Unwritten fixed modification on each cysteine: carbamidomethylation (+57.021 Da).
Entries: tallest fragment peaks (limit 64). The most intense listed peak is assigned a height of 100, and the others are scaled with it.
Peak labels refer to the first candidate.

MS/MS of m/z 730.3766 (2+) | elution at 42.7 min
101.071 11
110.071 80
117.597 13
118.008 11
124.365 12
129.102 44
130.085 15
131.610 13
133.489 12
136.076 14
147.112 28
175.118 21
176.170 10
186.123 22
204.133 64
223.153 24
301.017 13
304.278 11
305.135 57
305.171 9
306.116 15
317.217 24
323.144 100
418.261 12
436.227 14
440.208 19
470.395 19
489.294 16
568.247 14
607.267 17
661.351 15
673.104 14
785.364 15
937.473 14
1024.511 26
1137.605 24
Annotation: 110.07 immonium H | 129.10 y1-H2O | 130.09 y1-NH3 | 136.08 immonium Y | 147.11 y1 | 186.12 y2-H2O | 204.13 y2 | 305.14 b3-H2O | 306.12 b3-NH3 | 317.22 y3 | 323.14 b3 | 418.26 y4 | 436.23 b4 | 489.29 y5 | 661.35 y7 | 937.47 y9 | 1024.51 y10 | 1137.61 y11
Top hit: ANHLSYLGDATIGK
ID confidence: confident
Alternatives: -
Mods: none; Calculated monoisotopic mass: 1458.7467 Da; Share of listed intensity explained: 69%; Protein match: Bifunctional protein GlmU (glmU, A0A0K2GFU2); Protein positions: 388-401; Observed mass: 1458.739 Da

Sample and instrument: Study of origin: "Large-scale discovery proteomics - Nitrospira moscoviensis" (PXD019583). The sample derives from Nitrospira moscoviensis. Recorded for this sample: run type: fraction series; strain: M-1; genome: NZ_CP011801.1; material: cells; medium: NOB mineral salts medium with nitrite; setting: membrane bioreactor, steady state; extract: soluble protein fraction, high pH reversed-phase fractionated; fraction: high pH fraction 4. The enzyme used for digestion was trypsin. Mass spectrometer used: Q Exactive.